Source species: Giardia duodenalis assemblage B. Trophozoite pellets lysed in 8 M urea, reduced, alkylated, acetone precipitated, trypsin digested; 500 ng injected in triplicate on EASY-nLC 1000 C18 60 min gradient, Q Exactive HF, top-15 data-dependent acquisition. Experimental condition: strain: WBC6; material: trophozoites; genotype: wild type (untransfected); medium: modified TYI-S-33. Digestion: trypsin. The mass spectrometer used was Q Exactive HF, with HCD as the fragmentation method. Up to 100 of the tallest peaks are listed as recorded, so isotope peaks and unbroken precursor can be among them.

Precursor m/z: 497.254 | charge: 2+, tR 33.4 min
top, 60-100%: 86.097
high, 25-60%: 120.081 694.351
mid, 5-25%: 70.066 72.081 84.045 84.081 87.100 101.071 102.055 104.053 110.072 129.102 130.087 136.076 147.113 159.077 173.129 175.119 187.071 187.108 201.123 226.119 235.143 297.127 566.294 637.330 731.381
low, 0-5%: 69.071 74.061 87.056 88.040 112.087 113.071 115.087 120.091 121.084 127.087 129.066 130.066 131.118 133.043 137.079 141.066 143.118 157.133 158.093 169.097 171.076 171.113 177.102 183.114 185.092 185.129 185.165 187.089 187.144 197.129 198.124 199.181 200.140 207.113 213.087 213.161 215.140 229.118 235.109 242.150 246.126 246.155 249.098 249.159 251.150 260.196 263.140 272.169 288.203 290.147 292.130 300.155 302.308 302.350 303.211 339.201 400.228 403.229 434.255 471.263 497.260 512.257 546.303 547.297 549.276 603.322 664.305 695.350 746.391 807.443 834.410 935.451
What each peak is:
y(1) +R: 175.119
y(2) +D: 290.147
y(3) +L: 403.229
y(4) +Y: 566.294
y(5) +A: 637.330
y(6) +G: 694.351
y(7) +L: 807.443
b(2) +DA: 187.071
b(3) +L: 300.155
y(1)-NH3: 158.093
a(1): 88.040
a(2): 159.077
internal ALG: 242.150
internal GAY: 292.130
immonium L/I: 86.097
immonium R-NH3: 112.087
immonium Y: 136.076
immonium L/I iso1: 87.100
immonium Y iso1: 137.079
y(6) iso1: 695.350
Best candidate: DALGAYLDR
How sure: 99%
Modified residues: none
Molecular formula: C43H68N12O15
Theoretical neutral mass: 992.4927 Da
Share of listed intensity explained: 39%
Bonds covered: 7 of 8
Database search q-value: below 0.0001
Order taken from the database: D1-A2